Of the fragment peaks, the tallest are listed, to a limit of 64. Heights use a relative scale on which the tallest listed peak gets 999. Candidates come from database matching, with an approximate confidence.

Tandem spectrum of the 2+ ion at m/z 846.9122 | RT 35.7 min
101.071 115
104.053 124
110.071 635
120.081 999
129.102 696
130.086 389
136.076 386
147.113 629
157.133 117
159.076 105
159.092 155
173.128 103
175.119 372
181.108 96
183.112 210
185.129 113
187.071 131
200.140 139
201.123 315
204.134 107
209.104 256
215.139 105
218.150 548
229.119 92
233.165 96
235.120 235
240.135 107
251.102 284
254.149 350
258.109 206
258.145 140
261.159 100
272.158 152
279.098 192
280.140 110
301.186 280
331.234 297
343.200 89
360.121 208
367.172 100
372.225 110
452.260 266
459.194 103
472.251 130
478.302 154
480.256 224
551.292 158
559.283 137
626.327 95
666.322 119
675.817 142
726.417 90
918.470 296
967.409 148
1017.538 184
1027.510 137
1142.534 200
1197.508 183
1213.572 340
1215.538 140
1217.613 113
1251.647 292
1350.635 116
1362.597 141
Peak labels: y1 +K = 147.11, y2 +A = 218.15, y3 +L = 331.23, y4 +F = 478.30, y6 +FT = 726.42, y9 +GED = 1027.51, y10 +N(deam) = 1142.53, y11 +A = 1213.57, y12 +H = 1350.64, y12++ = 675.82, b2 +IS = 201.12, b3 +A = 272.16, b4 +A = 343.20, b5 +H = 480.26, b6 +A = 551.29, b7 +N(deam) = 666.32, b10 +GED = 967.41, b13 +FTF = 1362.60, y1-H2O = 129.10, y1-NH3 = 130.09, y2-H2O = 200.14, b2-H2O = 183.11, b3-H2O = 254.15, b12-H2O = 1197.51, a2 = 173.13, a5 = 452.26, LA-CO internal = 157.13, SA internal = 159.08, AH-CO internal = 181.11, LA internal = 185.13, AN(deam) internal = 187.07, AH internal = 209.10, FL-CO internal = 233.17, FL internal = 261.16, AAH internal = 280.14, SAAH internal = 367.17, imm H = 110.07, imm F = 120.08
First choice: ISAAHAN(deam)GEDFTFLAK, probability 99%
Modified residues: deamidation on N7
Formula: C76H113N19O25
Mass error: -3.3 ppm
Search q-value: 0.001
From protein: Phosphoribosyl-AMP cyclohydrolase (PCOR1329_LOCUS24977, A0ABN9RYV1)
Protein positions: 141-156
Order taken from the database: I1-S2, G8-D10, F11-T12

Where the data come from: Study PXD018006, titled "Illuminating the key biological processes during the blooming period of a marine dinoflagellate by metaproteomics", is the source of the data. Derived from Prorocentrum donghaiense. Sample details: material: cells (field phytoplankton); setting: coastal sea, dinoflagellate bloom area; extract: tryptic peptides, high-pH reversed-phase fraction. The enzyme used for digestion was trypsin. Tandem mass spectra were obtained on Q Exactive HF by means of HCD fragmentation.